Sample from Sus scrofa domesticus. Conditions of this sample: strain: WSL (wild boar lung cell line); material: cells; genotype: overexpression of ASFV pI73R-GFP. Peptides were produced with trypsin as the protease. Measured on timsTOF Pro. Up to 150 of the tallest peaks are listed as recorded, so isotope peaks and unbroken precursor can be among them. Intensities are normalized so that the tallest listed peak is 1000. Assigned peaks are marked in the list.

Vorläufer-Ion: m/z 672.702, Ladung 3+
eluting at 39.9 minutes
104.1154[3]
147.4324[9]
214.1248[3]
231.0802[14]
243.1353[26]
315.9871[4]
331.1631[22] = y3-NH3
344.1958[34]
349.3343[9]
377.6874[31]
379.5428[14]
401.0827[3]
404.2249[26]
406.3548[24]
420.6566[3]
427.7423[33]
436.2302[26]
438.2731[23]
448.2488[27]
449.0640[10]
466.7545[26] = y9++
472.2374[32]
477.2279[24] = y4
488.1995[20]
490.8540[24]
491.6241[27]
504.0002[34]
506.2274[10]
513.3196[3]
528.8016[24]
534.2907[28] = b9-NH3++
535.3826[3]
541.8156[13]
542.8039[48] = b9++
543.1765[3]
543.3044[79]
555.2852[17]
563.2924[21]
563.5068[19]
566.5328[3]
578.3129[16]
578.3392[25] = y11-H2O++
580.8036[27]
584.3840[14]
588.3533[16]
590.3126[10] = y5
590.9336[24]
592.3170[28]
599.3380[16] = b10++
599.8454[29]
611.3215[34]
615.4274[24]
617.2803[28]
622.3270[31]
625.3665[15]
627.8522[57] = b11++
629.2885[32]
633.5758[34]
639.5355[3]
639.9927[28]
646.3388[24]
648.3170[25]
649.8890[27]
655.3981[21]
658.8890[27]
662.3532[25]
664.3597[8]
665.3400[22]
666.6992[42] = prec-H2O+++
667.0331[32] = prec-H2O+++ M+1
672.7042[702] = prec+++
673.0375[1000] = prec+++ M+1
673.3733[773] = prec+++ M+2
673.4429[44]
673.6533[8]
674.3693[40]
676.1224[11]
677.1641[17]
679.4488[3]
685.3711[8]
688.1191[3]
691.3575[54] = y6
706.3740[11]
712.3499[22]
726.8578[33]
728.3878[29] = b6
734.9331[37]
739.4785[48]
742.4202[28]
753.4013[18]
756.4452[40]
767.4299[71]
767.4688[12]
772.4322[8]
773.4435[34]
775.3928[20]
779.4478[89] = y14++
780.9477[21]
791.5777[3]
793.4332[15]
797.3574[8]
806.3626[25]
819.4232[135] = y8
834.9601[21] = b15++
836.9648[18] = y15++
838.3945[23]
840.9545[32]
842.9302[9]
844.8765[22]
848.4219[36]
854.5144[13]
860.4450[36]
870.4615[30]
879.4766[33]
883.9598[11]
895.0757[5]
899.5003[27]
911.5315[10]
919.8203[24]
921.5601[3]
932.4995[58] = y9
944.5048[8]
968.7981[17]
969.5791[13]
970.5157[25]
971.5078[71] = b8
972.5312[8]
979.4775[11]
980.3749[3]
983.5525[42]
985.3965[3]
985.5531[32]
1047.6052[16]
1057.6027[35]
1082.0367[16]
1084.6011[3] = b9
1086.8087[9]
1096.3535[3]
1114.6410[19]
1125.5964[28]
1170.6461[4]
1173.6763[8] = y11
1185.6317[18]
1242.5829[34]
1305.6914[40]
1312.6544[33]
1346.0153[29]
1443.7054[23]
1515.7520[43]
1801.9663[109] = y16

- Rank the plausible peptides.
  1) TIEDLRDKILGATIENSK	0.99

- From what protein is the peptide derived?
  Keratin, type I cytoskeletal 19 (A0A480NN13), residues 141 to 158 (shared; other genes: 4).

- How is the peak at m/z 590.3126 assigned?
  It is y5 at m/z 590.3126: the last 5 residues (IENSK), charge 1+.